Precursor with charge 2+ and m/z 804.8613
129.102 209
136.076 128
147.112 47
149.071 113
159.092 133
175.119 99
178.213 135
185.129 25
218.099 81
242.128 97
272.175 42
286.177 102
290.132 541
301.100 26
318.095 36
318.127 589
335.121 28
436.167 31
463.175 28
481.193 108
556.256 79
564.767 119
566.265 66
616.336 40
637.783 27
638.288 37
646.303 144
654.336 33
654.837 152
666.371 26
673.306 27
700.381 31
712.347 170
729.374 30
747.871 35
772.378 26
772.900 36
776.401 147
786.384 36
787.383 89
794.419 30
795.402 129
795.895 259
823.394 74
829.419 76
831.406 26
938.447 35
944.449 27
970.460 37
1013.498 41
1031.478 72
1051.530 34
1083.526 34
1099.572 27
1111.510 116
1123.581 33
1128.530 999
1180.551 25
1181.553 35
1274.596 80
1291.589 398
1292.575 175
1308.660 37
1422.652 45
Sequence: WMYPSDRPLQSND (confidence 99%)
Monoisotopic mass: 1607.7038 Da
Explained intensity: 58%
Backbone bonds with an ion: 9 of 12
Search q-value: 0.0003
Ions assigned:
335.121 → y3
463.175 → y4
673.306 → y6
829.419 → y7
944.449 → y8
1031.478 → y9
1128.530 → y10
564.767 → y10(2+)
1291.589 → y11
646.303 → y11(2+)
1422.652 → y12
318.127 → b2
481.193 → b3
1274.596 → b10
318.095 → y3-NH3
1111.510 → y10-NH3
556.256 → y10-NH3(2+)
290.132 → a2
136.076 → imm Y
159.092 → imm W
1292.575 → y11 13C

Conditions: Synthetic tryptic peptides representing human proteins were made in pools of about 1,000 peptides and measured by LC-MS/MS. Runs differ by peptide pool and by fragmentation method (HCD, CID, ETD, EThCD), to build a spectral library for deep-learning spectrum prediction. Recorded for this sample: run type: standard; material: synthetic tryptic peptide pool. MS/MS on Orbitrap Fusion ETD, fragmentation by HCD. No biological sample was used; the peptides were synthesised.